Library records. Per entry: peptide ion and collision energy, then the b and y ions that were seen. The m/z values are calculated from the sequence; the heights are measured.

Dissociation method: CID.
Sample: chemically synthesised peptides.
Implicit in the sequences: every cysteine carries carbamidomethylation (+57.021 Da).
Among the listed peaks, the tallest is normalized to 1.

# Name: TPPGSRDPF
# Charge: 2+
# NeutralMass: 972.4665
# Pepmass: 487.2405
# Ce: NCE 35
# peak_mz int Ion
808.395 0.01 b(8)
775.373 1.00 y(7)
711.342 0.10 b(7)
678.321 0.09 y(6)
440.214 0.02 b(5)
436.717 0.45 y(8)²⁺
404.701 0.11 b(8)²⁺
388.190 0.84 y(7)²⁺
356.175 0.03 b(7)²⁺
339.664 0.02 y(6)²⁺
296.160 0.03 b(3)
263.139 0.14 y(2)
199.108 0.21 b(2)
166.086 0.04 y(1)

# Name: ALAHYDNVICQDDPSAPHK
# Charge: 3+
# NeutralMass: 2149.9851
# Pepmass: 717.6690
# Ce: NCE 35
# peak_mz int Ion
1515.653 0.19 b(13)
1400.626 0.06 b(12)
1285.599 0.03 b(11)
1267.574 0.04 y(11)
1157.541 0.15 b(10)
1154.490 0.48 y(10)
1002.947 0.34 b(18)²⁺
997.510 0.93 b(9)
994.459 0.31 y(9)
983.939 0.15 y(17)²⁺
948.421 0.14 y(16)²⁺
934.418 0.01 b(17)²⁺
885.891 0.63 b(16)²⁺
884.426 1.00 b(8)
879.891 0.21 y(15)²⁺
866.400 0.43 y(8)
850.373 0.08 b(15)²⁺
806.857 0.02 b(14)²⁺
798.360 0.08 y(14)²⁺
785.358 0.16 b(7)
758.330 0.15 b(13)²⁺
751.373 0.28 y(7)
740.846 0.05 y(13)²⁺
700.817 0.37 b(12)²⁺
683.825 0.04 y(12)²⁺
671.315 0.07 b(6)
643.303 0.07 b(11)²⁺
636.346 0.87 y(6)
634.290 0.21 y(11)²⁺
579.274 0.16 b(10)²⁺
577.748 0.48 y(10)²⁺
556.288 0.04 b(5)
539.294 0.11 y(5)
499.259 0.08 b(9)²⁺
497.733 0.05 y(9)²⁺
452.262 0.06 y(4)
442.717 0.08 b(8)²⁺
433.704 0.02 y(8)²⁺
393.224 0.07 b(4)
381.224 0.39 y(3)
376.190 0.10 y(7)²⁺
318.677 0.41 y(6)²⁺
284.172 0.03 y(2)
256.166 0.01 b(3)
226.634 0.01 y(4)²⁺

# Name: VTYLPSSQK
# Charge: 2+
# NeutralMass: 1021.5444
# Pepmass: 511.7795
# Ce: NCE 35
# peak_mz int Ion
923.483 0.06 y(8)
876.446 0.02 b(8)
822.436 0.93 y(7)
659.372 0.29 y(6)
574.324 0.01 b(5)
546.288 1.00 y(5)
477.271 0.39 b(4)
462.245 0.08 y(8)²⁺
449.235 0.23 y(4)
411.721 0.18 y(7)²⁺
364.187 0.13 b(3)
362.203 0.02 y(3)
273.648 0.01 y(5)²⁺
201.123 0.23 b(2)

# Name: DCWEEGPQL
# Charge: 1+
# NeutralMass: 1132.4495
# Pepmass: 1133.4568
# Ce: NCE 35
# peak_mz int Ion
1018.430 0.16 y(8)
1002.362 1.00 b(8)
874.304 0.05 b(7)
858.399 0.35 y(7)
777.251 0.55 b(6)
720.229 0.35 b(5)
672.320 0.20 y(6)
591.187 0.10 b(4)
543.277 0.39 y(5)
462.144 0.08 b(3)
414.235 0.28 y(4)
357.213 0.21 y(3)

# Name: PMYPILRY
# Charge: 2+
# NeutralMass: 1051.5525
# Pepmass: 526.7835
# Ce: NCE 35
# peak_mz int Ion
955.507 0.07 y(7)
871.486 0.02 b(7)
824.466 0.66 y(6)
715.385 0.02 b(6)
661.403 1.00 y(5)
602.301 0.01 b(5)
564.350 0.04 y(4)
489.217 0.02 b(4)
451.266 0.03 y(3)
436.247 0.10 b(7)²⁺
412.737 0.16 y(6)²⁺
392.164 0.38 b(3)
338.182 0.04 y(2)
331.205 0.03 y(5)²⁺
229.101 0.39 b(2)
182.081 0.03 y(1)

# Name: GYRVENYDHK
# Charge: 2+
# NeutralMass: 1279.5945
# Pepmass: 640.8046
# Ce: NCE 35
# peak_mz int Ion
1134.496 0.10 b(9)
997.437 1.00 b(8)
882.410 0.04 b(7)
676.305 0.04 y(5)
612.294 0.06 y(9)²⁺
605.304 0.08 b(5)
567.752 0.35 b(9)²⁺
284.172 0.20 y(2)

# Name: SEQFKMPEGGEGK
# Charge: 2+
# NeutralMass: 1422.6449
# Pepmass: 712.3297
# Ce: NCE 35
# peak_mz int Ion
1277.547 0.04 b(12)
1220.525 0.12 b(11)
1207.578 0.03 y(11)
1079.519 0.24 y(10)
1034.461 0.01 b(9)
977.440 0.11 b(8)
932.451 0.35 y(9)
848.397 0.01 b(7)
804.356 0.66 y(8)
751.344 0.43 b(6)
673.315 1.00 y(7)
668.814 0.50 y(12)²⁺
639.277 0.11 b(12)²⁺
620.304 0.14 b(5)
610.766 0.04 b(11)²⁺
604.292 0.24 y(11)²⁺
576.262 0.05 y(6)
546.245 0.05 b(10)²⁺
540.263 0.04 y(10)²⁺
517.734 0.05 b(9)²⁺
492.209 0.23 b(4)
489.223 0.01 b(8)²⁺
466.729 0.03 y(9)²⁺
447.220 0.22 y(5)
424.702 0.03 b(7)²⁺
402.681 0.03 y(8)²⁺
390.198 0.03 y(4)
345.140 0.19 b(3)
333.177 0.01 y(3)
288.635 0.01 y(6)²⁺
217.082 0.05 b(2)

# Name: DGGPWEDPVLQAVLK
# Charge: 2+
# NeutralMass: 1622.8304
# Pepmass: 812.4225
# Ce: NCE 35
# peak_mz int Ion
1477.732 0.09 b(14)
1364.648 0.12 b(13)
1297.715 0.04 y(11)
1265.580 0.07 b(12)
1194.543 0.13 b(11)
1111.636 0.31 y(10)
1066.484 0.12 b(10)
982.593 1.00 y(9)
953.400 0.10 b(9)
867.566 0.70 y(8)
770.513 0.03 y(7)
757.279 0.35 b(7)
754.909 0.05 y(14)²⁺
726.398 0.26 y(13)²⁺
697.888 0.66 y(12)²⁺
671.445 0.12 y(6)
649.361 0.01 y(11)²⁺
642.252 0.36 b(6)
558.361 0.13 y(5)
513.209 0.10 b(5)
430.302 0.13 y(4)
359.265 0.06 y(3)
327.130 0.02 b(4)
260.197 0.04 y(2)

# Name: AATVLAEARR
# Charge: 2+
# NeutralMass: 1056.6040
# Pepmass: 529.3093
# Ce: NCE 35
# peak_mz int Ion
915.537 0.02 y(8)
883.500 1.00 b(9)
814.489 0.08 y(7)
727.398 0.02 b(8)
715.421 0.38 y(6)
656.361 0.14 b(7)
602.337 0.49 y(5)
493.791 0.29 y(9)²⁺
458.272 0.56 y(8)²⁺
456.282 0.17 b(5)
442.253 0.03 b(9)²⁺
407.748 0.29 y(7)²⁺
402.257 0.80 y(3)
358.214 0.26 y(6)²⁺
343.198 0.21 b(4)
331.220 0.06 y(2)
301.672 0.08 y(5)²⁺
244.129 0.33 b(3)
175.119 0.79 y(1)